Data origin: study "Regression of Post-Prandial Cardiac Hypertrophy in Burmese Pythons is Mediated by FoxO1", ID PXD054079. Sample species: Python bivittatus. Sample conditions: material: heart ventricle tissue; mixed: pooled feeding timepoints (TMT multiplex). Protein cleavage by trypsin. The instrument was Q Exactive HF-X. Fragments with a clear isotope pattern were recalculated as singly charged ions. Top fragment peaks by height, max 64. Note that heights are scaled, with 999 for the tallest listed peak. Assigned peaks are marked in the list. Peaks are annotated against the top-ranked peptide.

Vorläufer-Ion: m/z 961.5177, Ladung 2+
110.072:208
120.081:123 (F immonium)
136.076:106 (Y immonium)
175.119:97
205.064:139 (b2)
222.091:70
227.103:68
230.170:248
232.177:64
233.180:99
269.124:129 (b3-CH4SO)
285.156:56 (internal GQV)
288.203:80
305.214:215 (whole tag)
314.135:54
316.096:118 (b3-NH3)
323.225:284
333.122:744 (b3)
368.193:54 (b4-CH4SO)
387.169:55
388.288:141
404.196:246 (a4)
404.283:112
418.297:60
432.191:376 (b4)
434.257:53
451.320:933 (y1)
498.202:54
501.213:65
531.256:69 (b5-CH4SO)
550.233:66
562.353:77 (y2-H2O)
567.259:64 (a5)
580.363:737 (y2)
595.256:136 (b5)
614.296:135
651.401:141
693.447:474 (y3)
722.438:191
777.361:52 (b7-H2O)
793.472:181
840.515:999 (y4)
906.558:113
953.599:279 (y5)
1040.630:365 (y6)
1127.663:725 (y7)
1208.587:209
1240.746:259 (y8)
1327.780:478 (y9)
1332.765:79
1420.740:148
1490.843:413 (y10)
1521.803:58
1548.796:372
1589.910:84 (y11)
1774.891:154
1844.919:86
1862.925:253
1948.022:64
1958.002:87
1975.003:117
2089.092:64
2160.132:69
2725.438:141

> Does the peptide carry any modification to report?
Yes. Present: oxidation on M1 and a TMTpro tag on K14.

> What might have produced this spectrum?
M(ox)GQVYSLSSIFLEK(tmtpro) 0.99

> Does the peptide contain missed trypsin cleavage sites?
Missed sites: 0.